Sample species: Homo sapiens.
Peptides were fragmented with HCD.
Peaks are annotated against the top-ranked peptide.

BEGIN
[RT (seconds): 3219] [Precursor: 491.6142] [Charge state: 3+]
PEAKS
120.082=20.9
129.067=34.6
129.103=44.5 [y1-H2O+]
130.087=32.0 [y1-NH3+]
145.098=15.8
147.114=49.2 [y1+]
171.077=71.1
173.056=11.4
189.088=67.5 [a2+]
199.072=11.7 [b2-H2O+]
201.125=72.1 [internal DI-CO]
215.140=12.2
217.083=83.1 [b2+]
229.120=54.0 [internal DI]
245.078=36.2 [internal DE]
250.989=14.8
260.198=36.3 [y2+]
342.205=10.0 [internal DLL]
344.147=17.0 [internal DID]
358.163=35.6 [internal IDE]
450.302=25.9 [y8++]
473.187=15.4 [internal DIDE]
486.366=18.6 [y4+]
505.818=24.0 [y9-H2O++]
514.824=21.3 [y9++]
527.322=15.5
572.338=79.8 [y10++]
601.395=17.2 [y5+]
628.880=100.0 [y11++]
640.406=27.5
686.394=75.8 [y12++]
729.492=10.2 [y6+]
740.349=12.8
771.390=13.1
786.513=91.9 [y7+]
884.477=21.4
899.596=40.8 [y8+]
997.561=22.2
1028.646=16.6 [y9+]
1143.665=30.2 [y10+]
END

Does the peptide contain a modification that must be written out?
Nope.

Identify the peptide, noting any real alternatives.
TDIDELGKDLLLK (prob. 99%)